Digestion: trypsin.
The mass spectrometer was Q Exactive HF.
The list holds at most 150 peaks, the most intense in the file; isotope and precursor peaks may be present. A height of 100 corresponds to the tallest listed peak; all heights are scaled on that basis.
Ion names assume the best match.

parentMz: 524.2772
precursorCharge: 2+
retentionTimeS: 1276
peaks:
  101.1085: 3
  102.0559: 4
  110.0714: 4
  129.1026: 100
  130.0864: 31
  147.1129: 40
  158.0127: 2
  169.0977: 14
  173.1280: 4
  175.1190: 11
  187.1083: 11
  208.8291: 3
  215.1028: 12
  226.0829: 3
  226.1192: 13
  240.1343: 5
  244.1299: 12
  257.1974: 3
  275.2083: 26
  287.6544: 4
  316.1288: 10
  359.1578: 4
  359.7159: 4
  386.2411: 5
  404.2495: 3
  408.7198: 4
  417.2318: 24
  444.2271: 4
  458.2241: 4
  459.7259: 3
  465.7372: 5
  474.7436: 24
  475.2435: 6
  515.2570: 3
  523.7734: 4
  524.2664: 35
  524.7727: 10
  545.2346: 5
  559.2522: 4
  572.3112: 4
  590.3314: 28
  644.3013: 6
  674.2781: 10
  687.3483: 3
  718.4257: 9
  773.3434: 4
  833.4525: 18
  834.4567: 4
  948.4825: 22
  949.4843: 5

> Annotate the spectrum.
147.1129 -> y(1), 275.2083 -> y(2), 404.2495 -> y(3), 590.3314 -> y(4), 718.4257 -> y(5), 359.7159 -> y(5)^2, 833.4525 -> y(6), 417.2318 -> y(6)^2, 948.4825 -> y(7), 474.7436 -> y(7)^2, 215.1028 -> b(2), 458.2241 -> b(4), 644.3013 -> b(5), 773.3434 -> b(6), 129.1026 -> y(1)-18, 130.0864 -> y(1)-17, 257.1974 -> y(2)-18, 386.2411 -> y(3)-18, 408.7198 -> y(6)-17^2, 465.7372 -> y(7)-18^2, 187.1083 -> a(2), 244.1299 -> DK internal, 316.1288 -> WE internal, 359.1578 -> DDK internal, 444.2271 -> KWE internal, 545.2346 -> DDKW internal, 559.2522 -> DKWE internal, 101.1085 -> imm(K), 102.0559 -> imm(E), 475.2435 -> y(7)^2+i, 834.4567 -> y(6)+i, 949.4843 -> y(7)+i

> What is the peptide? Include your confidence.
VDDKWEKK
Certainty: 0.99
Next best: n/a

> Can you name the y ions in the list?
y1, y2, y3, y4, y5, y6 and y7.

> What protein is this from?
Vacuolar protein sorting-associated protein 35 (VPS35, Q96QK1), residues 549 to 556.

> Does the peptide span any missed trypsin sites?
Yes; the enzyme missed 2, after K4 and K7.